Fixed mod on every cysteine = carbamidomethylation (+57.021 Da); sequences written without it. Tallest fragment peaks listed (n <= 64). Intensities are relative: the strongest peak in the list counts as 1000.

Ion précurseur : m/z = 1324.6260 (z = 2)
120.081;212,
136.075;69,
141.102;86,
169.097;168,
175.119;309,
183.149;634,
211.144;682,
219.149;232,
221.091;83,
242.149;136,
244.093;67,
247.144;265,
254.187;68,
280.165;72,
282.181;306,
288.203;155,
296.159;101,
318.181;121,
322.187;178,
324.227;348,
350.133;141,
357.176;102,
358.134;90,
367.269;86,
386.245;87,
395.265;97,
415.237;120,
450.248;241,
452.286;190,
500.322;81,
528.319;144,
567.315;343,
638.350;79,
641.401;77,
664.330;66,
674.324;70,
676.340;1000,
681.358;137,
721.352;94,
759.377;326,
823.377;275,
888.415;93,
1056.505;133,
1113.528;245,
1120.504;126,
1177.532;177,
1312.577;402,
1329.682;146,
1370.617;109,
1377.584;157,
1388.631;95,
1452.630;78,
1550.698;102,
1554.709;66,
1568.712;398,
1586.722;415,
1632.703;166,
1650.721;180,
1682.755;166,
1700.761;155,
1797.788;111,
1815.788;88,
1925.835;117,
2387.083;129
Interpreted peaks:
y1 +R 175.119
y2 +F 322.187
y3 +Q 450.248
y5 +PE 676.340
y6 +M(ox) 823.377
y9 +PAE 1120.504
y10 +G 1177.532
y12 +GW(diox) 1452.630
y14 +PT 1650.721
b2 +FV 247.144
b3 +A 318.181
b4 +P 415.237
b5 +I 528.319
b6 +I 641.401
y6-CH4SO 759.377
y7-CH4SO 888.415
y9-CH4SO 1056.505
y10-CH4SO 1113.528
y11-H2O 1377.584
y12-CH4SO 1388.631
y14-CH4SO 1586.722
y14-H2O 1632.703
y15-CH4SO 1700.761
y16-CH4SO 1815.788
a2 219.149
a5 500.322
int. API 282.181
int. PII 324.227
int. IQD 357.176
int. QDN 358.134
int. APII 395.265
int. PIIQ 452.286
int. PIIQD 567.315
int. PIIQDN 681.358
imm F 120.081
Putative IDs:
#1 FVAPIIQDNPTGW(diox)GPAEM(ox)PEQFR - 90%
Chemical formula: C119H174N30O37S
Monoisotopic mass: 2647.2377 Da
Precursor error: -0.1 ppm
Share of listed intensity explained: 61%
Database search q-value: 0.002
Source protein: Eukaryotic translation initiation factor 3 subunit D (LOC118264749, A0A2H1VFC7)
Protein's organism: Spodoptera frugiperda
Measured neutral mass: 2647.237 Da
Order not shown by the fragments: F1-V2, Q7-N9, P10-T11, G12-W13, P15-E17, P19-E20

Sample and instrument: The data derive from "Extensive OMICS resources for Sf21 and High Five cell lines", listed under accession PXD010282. Species listed for the study: Spodoptera frugiperda and Trichoplusia ni. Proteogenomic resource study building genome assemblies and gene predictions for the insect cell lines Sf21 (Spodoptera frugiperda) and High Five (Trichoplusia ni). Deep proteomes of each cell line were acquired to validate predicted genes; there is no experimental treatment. Experimental condition: strain: Sf21; material: cells; extract: tryptic peptides, high pH reversed-phase prefractionated; method: MaxQuant Andromeda peak list, HCD FTMS. Protease for the digest: trypsin. Where isotope peaks gave a fragment's charge, it was converted to its singly charged m/z.